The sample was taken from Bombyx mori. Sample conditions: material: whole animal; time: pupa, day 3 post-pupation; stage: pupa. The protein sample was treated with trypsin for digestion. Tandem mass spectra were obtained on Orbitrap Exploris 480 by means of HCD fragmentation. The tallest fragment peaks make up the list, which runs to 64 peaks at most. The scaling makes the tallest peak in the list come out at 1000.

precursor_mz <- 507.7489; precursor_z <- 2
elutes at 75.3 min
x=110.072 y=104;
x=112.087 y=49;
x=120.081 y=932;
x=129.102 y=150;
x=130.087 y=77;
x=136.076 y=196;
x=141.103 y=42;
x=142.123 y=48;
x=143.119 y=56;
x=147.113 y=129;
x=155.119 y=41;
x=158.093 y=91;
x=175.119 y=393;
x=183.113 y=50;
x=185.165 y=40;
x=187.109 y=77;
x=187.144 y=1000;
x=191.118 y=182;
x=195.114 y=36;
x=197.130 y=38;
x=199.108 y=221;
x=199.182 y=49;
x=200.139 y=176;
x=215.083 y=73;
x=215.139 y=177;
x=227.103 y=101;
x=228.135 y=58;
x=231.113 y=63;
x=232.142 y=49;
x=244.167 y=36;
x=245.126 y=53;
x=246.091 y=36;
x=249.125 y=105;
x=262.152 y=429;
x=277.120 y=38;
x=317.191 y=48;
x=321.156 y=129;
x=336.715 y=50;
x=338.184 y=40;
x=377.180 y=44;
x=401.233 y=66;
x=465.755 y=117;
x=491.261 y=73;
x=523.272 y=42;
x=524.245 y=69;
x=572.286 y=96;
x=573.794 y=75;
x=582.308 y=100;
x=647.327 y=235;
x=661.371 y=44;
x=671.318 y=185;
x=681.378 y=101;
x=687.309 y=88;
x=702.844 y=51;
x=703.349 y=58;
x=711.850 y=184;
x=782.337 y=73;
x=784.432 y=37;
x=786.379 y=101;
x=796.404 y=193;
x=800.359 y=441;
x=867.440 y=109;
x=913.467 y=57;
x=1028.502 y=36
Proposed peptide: TIEFFDSR - 99%
Modifications: none; Share of listed intensity explained: 48%
Annotation: 112.09 (R-NH3 immonium), 120.08 (F immonium), 158.09 (y1-NH3), 175.12 (y1), 187.14 (a2), 197.13 (b2-H2O), 215.14 (b2), 245.13 (y2-NH3), 249.13 (int(EF-CO)), 262.15 (y2), 277.12 (int(EF)), 377.18 (y3), 524.25 (y4), 671.32 (y5), 800.36 (y6)
Likely also present: FADVMIYR (2+), giving 338.18 (y2), 582.31 (y4), 681.38 (y5), 796.40 (y6), 867.44 (y7)